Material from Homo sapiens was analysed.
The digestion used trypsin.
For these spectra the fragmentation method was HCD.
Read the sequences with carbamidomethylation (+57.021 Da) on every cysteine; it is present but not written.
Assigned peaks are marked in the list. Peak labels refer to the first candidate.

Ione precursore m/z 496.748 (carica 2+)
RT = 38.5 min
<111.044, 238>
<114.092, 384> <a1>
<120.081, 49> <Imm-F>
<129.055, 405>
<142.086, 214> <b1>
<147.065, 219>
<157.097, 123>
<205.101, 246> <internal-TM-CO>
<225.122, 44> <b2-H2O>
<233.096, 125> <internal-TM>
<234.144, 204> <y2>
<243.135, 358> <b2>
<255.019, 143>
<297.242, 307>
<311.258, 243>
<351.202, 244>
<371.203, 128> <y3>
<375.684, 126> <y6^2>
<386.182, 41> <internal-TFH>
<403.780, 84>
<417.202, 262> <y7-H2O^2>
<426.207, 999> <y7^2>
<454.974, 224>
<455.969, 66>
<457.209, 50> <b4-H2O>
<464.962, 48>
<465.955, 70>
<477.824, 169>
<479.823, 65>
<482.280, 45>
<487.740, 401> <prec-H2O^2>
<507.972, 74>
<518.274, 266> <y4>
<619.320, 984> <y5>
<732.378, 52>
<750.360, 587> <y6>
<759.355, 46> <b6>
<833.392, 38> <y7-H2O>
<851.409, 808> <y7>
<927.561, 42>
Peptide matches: {"(+42.01)-VTMTFHSK": 0.99}
PTMs: acetylation on the N-terminus
Matched intensity: 69%
Backbone bonds with an ion: 6 of 7
Source protein: Cysteine dioxygenase type 1 (CDO1, Q16878)
Residues: 177-184
Precursor neutral mass: 991.481 Da